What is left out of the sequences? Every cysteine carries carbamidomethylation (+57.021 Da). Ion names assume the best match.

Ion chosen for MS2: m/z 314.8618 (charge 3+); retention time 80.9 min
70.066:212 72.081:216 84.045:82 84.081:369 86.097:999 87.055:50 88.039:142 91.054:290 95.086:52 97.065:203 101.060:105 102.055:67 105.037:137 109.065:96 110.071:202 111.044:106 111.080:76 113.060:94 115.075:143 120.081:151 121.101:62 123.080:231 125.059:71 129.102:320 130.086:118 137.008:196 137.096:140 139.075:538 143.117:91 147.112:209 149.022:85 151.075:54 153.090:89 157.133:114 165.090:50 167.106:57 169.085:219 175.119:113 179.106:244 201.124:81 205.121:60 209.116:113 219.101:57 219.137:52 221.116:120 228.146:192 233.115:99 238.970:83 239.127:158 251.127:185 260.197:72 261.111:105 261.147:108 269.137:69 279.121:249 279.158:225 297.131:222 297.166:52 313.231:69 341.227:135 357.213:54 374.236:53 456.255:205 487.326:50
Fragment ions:
- y(1), 147.11
- y(2), 260.20
- y(3), 374.24
- y(4), 487.33
- b(2), 228.15
- b(3), 341.23
- b(4), 456.26
- y(1)-H2O, 129.10
- y(1)-NH3, 130.09
- y(3)-NH3, 357.21
- a(3), 313.23
- imm K-NH3, 84.08
- imm L/I, 86.10
- imm N, 87.06
- imm D, 88.04
Candidate sequences:
* RALDLNLK, 0.99
Modified residues: none; Error: -2.4 ppm; Matched intensity: 31%; Cleavages seen: 6 of 7; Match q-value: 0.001

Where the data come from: Species listed for the study: Macaca mulatta and Rattus norvegicus. The peptides result from digestion with trypsin. Instrument = Q Exactive.